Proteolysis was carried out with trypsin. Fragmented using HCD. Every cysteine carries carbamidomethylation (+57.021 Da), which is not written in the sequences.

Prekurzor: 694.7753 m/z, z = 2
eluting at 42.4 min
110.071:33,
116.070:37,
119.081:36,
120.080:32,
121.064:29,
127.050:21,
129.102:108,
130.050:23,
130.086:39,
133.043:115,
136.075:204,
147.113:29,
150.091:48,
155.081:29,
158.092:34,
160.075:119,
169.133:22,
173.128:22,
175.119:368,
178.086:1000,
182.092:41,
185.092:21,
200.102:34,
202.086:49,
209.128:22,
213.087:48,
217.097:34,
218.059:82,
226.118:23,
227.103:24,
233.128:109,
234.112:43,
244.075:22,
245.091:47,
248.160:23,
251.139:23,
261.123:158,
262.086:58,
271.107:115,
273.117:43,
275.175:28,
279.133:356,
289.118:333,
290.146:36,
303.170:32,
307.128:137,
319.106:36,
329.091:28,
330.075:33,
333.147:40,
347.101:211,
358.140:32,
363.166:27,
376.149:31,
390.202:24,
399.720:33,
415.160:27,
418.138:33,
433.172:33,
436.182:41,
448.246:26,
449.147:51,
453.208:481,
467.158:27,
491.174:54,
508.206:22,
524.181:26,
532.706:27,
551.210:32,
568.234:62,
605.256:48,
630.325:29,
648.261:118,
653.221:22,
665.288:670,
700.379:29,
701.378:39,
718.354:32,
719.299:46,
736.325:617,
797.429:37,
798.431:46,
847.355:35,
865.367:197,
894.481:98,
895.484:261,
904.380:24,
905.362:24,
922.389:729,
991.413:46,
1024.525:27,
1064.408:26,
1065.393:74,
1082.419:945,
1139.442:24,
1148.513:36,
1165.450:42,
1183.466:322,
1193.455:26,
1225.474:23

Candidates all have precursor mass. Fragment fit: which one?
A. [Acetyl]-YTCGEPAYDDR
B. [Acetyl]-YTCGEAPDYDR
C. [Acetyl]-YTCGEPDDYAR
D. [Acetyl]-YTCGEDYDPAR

B, sequence [Acetyl]-YTCGEAPDYDR.

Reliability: 99%
Explained peaks:
133.043,imm. C(cam)
136.075,imm. Y
158.092,y1-NH3
175.119,y1
178.086,a1
185.092,internal PD-CO
213.087,internal PD
218.059,internal CG
244.075,internal TC-H2O
262.086,internal TC
273.117,y2-NH3
279.133,a2
289.118,b2-H2O
290.146,y2
307.128,b2
319.106,internal TCG
329.091,internal CGE-H2O
333.147,y5^2
347.101,internal CGE
376.149,internal PDY
418.138,internal CGEA
436.182,y3-NH3
449.147,b3-H2O
453.208,y3
467.158,b3
491.174,internal PDYD
524.181,b4
532.706,y9-H2O^2
551.210,y4-NH3
568.234,y4
648.261,y5-NH3
653.221,b5
665.288,y5
719.299,y6-NH3
736.325,y6
847.355,y7-H2O
865.367,y7
904.380,y8-H2O
905.362,y8-NH3
922.389,y8
1064.408,y9-H2O
1065.393,y9-NH3
1082.419,y9
1165.450,y10-H2O
1183.466,y10